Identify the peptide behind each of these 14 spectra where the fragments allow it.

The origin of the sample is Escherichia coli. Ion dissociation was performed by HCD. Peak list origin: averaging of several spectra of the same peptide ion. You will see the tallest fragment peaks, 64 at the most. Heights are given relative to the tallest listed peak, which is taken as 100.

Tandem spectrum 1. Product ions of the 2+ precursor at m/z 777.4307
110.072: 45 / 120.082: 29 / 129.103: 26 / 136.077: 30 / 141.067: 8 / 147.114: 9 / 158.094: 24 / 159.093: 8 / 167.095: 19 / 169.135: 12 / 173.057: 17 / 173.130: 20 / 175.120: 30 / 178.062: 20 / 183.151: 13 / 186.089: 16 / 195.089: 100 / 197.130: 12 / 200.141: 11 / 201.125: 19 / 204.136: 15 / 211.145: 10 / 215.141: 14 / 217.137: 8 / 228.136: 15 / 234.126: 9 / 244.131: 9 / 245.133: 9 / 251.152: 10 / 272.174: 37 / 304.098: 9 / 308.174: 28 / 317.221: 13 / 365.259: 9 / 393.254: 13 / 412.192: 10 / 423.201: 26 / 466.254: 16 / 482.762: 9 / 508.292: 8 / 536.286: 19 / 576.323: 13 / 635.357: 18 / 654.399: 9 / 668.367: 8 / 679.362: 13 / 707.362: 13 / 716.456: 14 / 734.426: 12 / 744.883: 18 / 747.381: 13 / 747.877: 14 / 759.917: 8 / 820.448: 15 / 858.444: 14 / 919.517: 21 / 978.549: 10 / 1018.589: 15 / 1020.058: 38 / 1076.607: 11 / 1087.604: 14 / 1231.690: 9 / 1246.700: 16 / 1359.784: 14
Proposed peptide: GHLDLVVLMMQLGK (prob. 99%)
What each peak is:
110.072	imm(H)
129.103	y1-18
147.114	y1
167.095	a2
195.089	b2
204.136	y2
308.174	b3
317.221	y3
423.201	b4
508.292	a5
536.286	b5
576.323	y5
635.357	b6
707.362	y6
734.426	b7
820.448	y7
919.517	y8
978.549	b9
1018.589	y9
1246.700	y11
1359.784	y12

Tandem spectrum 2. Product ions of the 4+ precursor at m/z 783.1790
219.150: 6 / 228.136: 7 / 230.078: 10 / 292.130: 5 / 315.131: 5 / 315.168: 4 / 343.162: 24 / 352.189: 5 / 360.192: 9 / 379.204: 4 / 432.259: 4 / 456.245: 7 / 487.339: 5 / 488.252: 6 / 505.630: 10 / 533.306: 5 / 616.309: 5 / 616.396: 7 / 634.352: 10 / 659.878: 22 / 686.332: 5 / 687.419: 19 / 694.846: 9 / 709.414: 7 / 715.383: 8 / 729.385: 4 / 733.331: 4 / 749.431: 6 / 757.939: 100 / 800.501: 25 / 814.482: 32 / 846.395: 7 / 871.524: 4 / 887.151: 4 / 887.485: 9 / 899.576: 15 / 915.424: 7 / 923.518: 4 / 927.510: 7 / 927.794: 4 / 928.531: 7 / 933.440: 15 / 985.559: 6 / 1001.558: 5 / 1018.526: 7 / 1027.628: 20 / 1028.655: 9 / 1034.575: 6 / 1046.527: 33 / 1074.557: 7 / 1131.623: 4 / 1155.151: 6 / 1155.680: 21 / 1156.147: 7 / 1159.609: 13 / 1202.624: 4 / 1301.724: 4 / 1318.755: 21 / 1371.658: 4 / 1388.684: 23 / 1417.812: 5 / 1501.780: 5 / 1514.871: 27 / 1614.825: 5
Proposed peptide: GEQFDRLSLLN[Deamidated]DILPVYQQVLAELAKR (prob. 99%)
What each peak is:
228.136	internal-QV
292.130	internal-YQ
315.131	b3
360.192	internal-PVY
487.339	y4
488.252	internal-PVYQ
505.630	y13^3
616.309	internal-PVYQQ
659.878	y11^2
686.332	b12-18^2
687.419	y6
709.414	y12^2
715.383	internal-PVYQQV
733.331	b6
749.431	y13-17^2
757.939	y13^2
800.501	y7
814.482	y14^2
846.395	b7
899.576	y8
915.424	b8-18
928.531	y16^2
933.440	b8
1018.526	a9
1027.628	y9
1046.527	b9
1131.623	a10
1155.680	y10
1159.609	b10
1301.724	y11-17
1318.755	y11
1371.658	b12-18
1417.812	y12
1514.871	y13

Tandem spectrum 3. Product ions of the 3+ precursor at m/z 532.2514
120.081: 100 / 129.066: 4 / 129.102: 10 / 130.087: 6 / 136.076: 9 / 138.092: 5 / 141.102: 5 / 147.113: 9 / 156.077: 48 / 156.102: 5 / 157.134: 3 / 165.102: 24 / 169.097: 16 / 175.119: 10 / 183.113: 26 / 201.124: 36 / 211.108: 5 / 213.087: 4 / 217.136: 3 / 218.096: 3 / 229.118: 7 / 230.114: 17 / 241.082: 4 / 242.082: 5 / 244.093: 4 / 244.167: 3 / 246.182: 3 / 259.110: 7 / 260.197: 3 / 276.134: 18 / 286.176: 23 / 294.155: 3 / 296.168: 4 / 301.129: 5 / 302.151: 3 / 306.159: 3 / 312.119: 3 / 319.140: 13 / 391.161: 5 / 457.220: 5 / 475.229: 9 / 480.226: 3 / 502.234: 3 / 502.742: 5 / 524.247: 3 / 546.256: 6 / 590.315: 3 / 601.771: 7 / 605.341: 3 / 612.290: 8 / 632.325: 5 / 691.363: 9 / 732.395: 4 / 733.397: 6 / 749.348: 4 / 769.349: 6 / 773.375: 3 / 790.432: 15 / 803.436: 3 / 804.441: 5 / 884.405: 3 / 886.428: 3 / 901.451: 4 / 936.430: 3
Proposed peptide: EVFQDLNHHGVYH (prob. 99%)
What each peak is:
120.081	imm(F)
136.076	imm(Y)
156.077	y1
201.124	a2
211.108	b2-18
229.118	b2
244.093	internal-QD
276.134	internal-FQ
294.155	internal-HGV
301.129	y2-18
319.140	y2
391.161	internal-FQD
457.220	y4-18
475.229	y4
480.226	y8-17^2
546.256	y9^2
601.771	y10-17^2
612.290	y5
749.348	y6

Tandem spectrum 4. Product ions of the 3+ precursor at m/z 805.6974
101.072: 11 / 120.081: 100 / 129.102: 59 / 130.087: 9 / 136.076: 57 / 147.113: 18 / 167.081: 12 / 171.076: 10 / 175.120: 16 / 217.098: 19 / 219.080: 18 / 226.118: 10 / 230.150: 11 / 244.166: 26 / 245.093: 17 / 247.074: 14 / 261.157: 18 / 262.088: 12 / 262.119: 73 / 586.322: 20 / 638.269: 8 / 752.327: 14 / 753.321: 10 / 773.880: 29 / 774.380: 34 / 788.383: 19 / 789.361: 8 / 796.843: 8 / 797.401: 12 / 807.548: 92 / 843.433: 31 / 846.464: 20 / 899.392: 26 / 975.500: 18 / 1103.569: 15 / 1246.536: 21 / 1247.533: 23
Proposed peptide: FNVDYTKVSDPSYFNDFDNK (prob. 90%)
What each peak is:
120.081	imm(F)
129.102	y1-18
130.087	y1-17
136.076	imm(Y)
147.113	y1
245.093	b2-17
261.157	y2
262.119	b2
638.269	y5
752.327	y6
753.321	y6+i
899.392	y7
1246.536	y10
1247.533	y10+i

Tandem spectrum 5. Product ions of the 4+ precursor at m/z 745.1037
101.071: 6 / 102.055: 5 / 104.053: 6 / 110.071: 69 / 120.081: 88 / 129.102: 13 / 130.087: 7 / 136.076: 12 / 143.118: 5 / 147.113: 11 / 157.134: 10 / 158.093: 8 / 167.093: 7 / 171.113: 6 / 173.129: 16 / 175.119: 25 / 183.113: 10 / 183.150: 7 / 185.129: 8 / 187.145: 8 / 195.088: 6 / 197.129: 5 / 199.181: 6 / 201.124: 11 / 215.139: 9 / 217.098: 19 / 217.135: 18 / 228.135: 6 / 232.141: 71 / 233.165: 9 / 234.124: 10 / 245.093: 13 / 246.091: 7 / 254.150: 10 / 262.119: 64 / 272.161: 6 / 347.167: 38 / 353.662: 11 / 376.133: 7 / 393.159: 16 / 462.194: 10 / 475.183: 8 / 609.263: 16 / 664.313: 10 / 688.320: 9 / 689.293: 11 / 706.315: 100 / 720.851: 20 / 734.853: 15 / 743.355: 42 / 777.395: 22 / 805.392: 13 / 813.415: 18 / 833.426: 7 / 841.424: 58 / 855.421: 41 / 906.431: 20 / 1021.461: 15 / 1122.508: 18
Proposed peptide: FNMLASC[Carbamidomethyl]GQGAGGLLLAGHTDTVPFDDGR (prob. 90%)
What each peak is:
101.071	imm(Q)
104.053	imm(M)
110.071	imm(H)
120.081	imm(F)
143.118	internal-GL-28
157.134	internal-LA-28
158.093	y1-17
167.093	internal-GH-28
171.113	internal-GL
173.129	internal-TV-28
175.119	y1
183.113	internal-TV-18
185.129	internal-LA
195.088	internal-GH
197.129	internal-VP
201.124	internal-TV
228.135	internal-GGL
232.141	y2
234.124	a2
245.093	b2-17
246.091	internal-NM
254.150	internal-LAS-18
262.119	b2
272.161	internal-LAS
347.167	y3
353.662	y6^2
376.133	b3-17
393.159	b3
462.194	y4
475.183	internal-PFDD
609.263	y5
664.313	b6
689.293	y6-17
706.315	y6
855.421	y16-17^2
906.431	y8
1021.461	y9
1122.508	y10

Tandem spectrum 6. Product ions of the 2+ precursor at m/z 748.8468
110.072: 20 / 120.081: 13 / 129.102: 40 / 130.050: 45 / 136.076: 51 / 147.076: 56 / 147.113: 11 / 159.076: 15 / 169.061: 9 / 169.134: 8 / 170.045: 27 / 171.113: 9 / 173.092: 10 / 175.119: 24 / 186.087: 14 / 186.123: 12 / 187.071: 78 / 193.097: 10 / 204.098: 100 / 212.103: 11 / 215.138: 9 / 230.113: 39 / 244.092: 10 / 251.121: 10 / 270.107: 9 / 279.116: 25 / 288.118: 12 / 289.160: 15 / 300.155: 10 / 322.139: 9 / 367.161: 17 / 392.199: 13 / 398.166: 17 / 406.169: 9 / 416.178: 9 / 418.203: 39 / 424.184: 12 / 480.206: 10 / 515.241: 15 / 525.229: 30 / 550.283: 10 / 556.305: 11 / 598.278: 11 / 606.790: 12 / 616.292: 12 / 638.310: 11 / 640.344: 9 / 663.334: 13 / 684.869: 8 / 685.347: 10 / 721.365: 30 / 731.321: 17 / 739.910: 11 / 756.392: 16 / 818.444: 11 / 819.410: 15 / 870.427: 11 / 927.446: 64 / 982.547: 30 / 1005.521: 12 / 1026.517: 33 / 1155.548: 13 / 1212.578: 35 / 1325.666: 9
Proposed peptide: GETQVTDQLTGYGQ (prob. 99%)
What each peak is:
130.050	y1-17
136.076	imm(Y)
147.076	y1
159.076	a2
169.061	b2-18
186.087	y2-18
187.071	b2
204.098	y2
212.103	internal-TQ-18
215.138	internal-LT
230.113	internal-TQ
244.092	internal-DQ
270.107	b3-18
288.118	b3
322.139	internal-TGY
367.161	y3
398.166	b4-18
406.169	y4-18
416.178	b4
424.184	y4
515.241	b5
525.229	y5
598.278	b6-18
616.292	b6
638.310	y6
731.321	b7

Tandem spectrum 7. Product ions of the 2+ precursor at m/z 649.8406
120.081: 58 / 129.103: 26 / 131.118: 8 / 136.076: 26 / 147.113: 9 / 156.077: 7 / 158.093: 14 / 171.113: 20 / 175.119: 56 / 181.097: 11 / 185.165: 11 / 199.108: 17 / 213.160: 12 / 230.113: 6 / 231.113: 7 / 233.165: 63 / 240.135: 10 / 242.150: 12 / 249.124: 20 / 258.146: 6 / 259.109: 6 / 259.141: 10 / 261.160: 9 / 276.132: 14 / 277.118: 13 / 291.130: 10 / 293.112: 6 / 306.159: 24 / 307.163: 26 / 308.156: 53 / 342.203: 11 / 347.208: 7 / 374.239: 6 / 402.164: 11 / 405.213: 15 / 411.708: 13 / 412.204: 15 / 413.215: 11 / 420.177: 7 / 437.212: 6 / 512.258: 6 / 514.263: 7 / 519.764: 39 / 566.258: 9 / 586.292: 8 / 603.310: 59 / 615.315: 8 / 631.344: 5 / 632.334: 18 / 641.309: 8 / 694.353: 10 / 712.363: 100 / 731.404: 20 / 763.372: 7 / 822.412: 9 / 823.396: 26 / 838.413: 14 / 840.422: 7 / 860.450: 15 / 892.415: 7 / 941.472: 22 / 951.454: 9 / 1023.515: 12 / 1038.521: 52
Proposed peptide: FIPTQPTTHEK (prob. 99%)
What each peak is:
120.081	imm(F)
129.103	y1-18
147.113	y1
171.113	internal-PT-28
181.097	internal-PT-18
199.108	internal-PT
230.113	internal-TQ
233.165	a2
258.146	y2-18
261.160	b2
308.156	y5^2
411.708	y7-18^2
412.204	y7-17^2
413.215	y3
437.212	internal-PTTH
514.263	y4
519.764	y9^2
566.258	internal-PTTHE
615.315	y5
694.353	y6-18
712.363	y6
822.412	y7-18
823.396	y7-17
840.422	y7
941.472	y8
1038.521	y9

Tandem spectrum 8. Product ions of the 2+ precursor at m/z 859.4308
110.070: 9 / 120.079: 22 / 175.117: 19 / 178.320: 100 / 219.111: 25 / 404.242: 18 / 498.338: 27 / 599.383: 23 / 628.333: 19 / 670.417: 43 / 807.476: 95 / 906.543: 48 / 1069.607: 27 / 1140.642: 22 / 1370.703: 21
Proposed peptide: FAEN[Deamidated]DAYVHATPLIR (prob. 99%)
What each peak is:
110.070	imm(H)
120.079	imm(F)
175.117	y1
219.111	b2
404.242	y7^2
498.338	y4
599.383	y5
628.333	y11^2
670.417	y6
807.476	y7
906.543	y8
1069.607	y9
1140.642	y10
1370.703	y12

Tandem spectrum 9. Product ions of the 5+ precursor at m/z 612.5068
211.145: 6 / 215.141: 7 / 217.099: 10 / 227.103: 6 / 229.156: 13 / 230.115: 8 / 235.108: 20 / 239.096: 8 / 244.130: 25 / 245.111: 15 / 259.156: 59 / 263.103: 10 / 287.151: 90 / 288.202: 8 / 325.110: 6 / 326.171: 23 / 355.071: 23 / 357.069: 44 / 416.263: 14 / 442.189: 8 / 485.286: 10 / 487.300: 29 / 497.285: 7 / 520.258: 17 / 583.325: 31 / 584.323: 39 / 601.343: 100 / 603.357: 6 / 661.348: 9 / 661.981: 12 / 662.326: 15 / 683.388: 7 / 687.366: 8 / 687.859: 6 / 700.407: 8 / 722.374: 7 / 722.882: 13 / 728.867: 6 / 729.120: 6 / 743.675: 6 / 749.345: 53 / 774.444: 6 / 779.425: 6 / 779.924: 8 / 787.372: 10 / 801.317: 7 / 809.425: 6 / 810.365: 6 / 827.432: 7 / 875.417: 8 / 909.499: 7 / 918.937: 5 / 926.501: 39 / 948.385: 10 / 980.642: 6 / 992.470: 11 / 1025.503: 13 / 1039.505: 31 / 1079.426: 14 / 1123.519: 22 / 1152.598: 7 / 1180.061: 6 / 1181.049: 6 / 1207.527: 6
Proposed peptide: FDFSHNEAMKPEEIRAVEDLVNAQIR (prob. 90%)
What each peak is:
235.108	a2
263.103	b2
288.202	y2
416.263	y3
487.300	y4
601.343	y5
683.388	y6-17
700.407	y6
749.345	b19^3
926.501	y16^2
948.385	b8
992.470	b17-18^2
1079.426	b9
1123.519	b19^2
1180.061	b20^2
1207.527	b10

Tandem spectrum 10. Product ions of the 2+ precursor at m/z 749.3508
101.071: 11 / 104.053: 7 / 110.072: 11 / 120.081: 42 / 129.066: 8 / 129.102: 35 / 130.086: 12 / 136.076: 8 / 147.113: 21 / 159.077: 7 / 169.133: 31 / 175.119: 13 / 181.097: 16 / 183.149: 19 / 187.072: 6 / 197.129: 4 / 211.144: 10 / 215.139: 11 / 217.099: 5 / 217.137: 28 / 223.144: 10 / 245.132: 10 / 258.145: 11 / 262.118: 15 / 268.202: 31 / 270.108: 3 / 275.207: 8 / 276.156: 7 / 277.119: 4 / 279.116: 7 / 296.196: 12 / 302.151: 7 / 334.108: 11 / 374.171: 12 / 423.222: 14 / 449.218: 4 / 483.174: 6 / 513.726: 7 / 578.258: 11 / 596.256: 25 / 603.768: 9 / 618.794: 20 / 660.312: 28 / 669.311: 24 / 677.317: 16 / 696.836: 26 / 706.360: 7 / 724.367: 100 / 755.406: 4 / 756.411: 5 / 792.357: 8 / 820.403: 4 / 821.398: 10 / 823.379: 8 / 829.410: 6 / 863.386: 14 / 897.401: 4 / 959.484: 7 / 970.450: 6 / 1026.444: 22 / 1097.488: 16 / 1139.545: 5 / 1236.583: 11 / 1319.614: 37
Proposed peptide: FNPIYADHYAMR (prob. 99%)
What each peak is:
104.053	imm(M)
110.072	imm(H)
120.081	imm(F)
136.076	imm(Y)
175.119	y1
262.118	b2
513.726	y8^2
618.794	y10^2
677.317	y5
706.360	b6
792.357	y6
863.386	y7
1026.444	y8
1139.545	y9
1236.583	y10

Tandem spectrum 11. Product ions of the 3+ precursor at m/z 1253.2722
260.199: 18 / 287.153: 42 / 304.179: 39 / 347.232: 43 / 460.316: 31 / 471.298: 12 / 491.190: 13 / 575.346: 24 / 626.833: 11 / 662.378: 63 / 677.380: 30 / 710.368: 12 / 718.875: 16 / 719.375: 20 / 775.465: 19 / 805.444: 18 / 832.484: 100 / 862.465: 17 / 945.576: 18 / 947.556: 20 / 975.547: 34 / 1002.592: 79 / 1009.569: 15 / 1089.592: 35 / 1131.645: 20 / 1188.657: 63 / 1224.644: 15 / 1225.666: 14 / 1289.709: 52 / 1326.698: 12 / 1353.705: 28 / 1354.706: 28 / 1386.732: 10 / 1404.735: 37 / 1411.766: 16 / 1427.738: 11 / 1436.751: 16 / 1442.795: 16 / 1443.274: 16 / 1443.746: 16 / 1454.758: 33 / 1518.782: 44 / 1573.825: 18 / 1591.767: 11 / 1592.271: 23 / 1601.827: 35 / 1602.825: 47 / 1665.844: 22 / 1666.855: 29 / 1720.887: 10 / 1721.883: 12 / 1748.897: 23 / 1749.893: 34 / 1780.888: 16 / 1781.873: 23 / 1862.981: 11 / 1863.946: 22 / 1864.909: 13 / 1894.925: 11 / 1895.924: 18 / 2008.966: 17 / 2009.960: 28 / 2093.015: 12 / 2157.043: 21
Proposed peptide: FRPYIGAGINYTTFFN[Deamidated]NDFNDTGEGLGLSDLSLK (prob. 60%); or FRPYIGAGINYTTFFNN[Deamidated]DFNDTGEGLGLSDLSLK (prob. 35%)
The site of the modification is ambiguous.
What each peak is for the first candidate:
260.199	y2
287.153	b2-17
304.179	b2
347.232	y3
460.316	y4
491.190	internal-NDFN
575.346	y5
626.833	b11^2
662.378	y6
677.380	b5
718.875	b13-18^2
719.375	b13-17^2
775.465	y7
805.444	b7
832.484	y8
862.465	b8
945.576	y9
947.556	a9
975.547	b9
1002.592	y10
1089.592	b10
1131.645	y11
1188.657	y12
1289.709	y13
1353.705	b12
1354.706	b12+i
1386.732	y14-18
1404.735	y14
1436.751	b13-18
1454.758	b13
1518.782	y15
1573.825	a14
1592.271	b29^2
1601.827	b14
1602.825	b14+i
1665.844	y16
1666.855	y16+i
1720.887	a15
1721.883	a15+i
1748.897	b15
1749.893	b15+i
1780.888	y17
1781.873	y17+i
1863.946	b16
1894.925	y18
1895.924	y18+i
2009.960	y19
2093.015	b18
2157.043	y20

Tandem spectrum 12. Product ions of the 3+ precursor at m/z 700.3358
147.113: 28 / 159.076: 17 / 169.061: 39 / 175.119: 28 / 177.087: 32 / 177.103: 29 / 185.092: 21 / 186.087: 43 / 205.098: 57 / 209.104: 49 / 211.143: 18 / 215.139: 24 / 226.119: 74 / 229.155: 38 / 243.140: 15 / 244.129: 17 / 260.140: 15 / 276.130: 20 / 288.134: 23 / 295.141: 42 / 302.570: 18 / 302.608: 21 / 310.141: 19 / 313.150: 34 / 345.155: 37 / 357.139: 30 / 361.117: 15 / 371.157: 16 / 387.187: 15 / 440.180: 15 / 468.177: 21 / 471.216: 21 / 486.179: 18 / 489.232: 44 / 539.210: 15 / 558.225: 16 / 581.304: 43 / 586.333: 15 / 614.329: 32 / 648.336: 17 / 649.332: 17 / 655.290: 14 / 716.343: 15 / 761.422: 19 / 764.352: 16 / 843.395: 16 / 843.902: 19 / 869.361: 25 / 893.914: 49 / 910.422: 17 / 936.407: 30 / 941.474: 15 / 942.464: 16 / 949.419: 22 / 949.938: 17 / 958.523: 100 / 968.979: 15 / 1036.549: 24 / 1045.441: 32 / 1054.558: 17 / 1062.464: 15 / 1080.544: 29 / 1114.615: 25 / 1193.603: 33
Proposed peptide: GFAPQLPETLPGSDEAPSQAS (prob. 90%)
What each peak is:
159.076	y2-18
177.087	y2
177.103	a2
205.098	b2
276.130	b3
295.141	internal-PSQ-18
313.150	internal-PSQ
357.139	internal-PGSD
471.216	y5-18
486.179	internal-PGSDE
489.232	y5
586.333	a6
614.329	b6
941.474	b9
942.464	b9+i
1036.549	b10-18
1045.441	y11
1054.558	b10

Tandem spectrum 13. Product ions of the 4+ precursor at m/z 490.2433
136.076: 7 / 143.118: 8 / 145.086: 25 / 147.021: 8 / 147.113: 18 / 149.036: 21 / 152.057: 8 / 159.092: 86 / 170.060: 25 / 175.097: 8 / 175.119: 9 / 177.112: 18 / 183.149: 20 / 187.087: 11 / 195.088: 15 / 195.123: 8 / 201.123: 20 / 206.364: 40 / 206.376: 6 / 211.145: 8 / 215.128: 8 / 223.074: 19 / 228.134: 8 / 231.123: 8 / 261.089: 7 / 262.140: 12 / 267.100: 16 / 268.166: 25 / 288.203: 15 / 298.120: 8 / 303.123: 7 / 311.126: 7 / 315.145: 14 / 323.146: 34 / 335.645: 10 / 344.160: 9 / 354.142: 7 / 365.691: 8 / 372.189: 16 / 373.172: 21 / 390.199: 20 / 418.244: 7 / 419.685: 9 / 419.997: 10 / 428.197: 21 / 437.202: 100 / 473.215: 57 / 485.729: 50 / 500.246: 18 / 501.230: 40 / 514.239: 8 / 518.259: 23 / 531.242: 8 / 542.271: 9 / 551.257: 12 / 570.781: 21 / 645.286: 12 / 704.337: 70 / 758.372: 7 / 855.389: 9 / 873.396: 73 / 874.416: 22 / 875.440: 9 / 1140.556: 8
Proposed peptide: GHQHANLDPLGLWQ[Deamidated]QDK (prob. 60%); or GHQHAN[Deamidated]LDPLGLWQQDK (prob. 40%)
The site of the modification is ambiguous.
What each peak is for the first candidate:
147.113	y1
159.092	imm(W)
183.149	internal-PL-28
187.087	y3-17^2
195.088	b2
211.145	internal-PL
228.134	internal-NL
262.140	y2
268.166	internal-PLG
323.146	b3
344.160	y5-18^2
372.189	y3-18
373.172	y3-17
390.199	y3
428.197	b8-18^2
437.202	b8^2
485.729	b9^2
501.230	y4-18
531.242	b5
542.271	b10^2
570.781	b11^2
645.286	b6
758.372	b7
855.389	b8-18
873.396	b8
1140.556	b11

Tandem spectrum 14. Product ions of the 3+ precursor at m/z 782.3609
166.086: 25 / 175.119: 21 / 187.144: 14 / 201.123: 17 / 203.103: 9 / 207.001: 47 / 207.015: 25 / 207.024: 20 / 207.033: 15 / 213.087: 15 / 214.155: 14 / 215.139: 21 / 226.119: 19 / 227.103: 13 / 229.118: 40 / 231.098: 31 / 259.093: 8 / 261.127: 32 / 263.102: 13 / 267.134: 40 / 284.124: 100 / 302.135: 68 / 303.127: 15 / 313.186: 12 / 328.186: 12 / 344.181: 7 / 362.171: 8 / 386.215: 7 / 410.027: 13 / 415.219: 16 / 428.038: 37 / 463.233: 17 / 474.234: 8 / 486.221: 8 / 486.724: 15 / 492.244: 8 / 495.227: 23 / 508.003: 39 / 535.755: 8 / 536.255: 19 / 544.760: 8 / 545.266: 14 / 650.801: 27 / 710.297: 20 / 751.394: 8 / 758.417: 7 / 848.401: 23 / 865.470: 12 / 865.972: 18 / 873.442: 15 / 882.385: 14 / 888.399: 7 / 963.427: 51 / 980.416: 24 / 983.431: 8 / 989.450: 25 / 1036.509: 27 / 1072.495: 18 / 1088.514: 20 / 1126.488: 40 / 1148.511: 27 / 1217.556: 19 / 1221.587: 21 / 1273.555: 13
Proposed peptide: FDVAVGAN[Deamidated]DAYGQYDENLVQR (prob. 90%)
What each peak is:
175.119	y1
263.102	b2
362.171	b3
758.417	y6
873.442	y7
1036.509	y8
1221.587	y10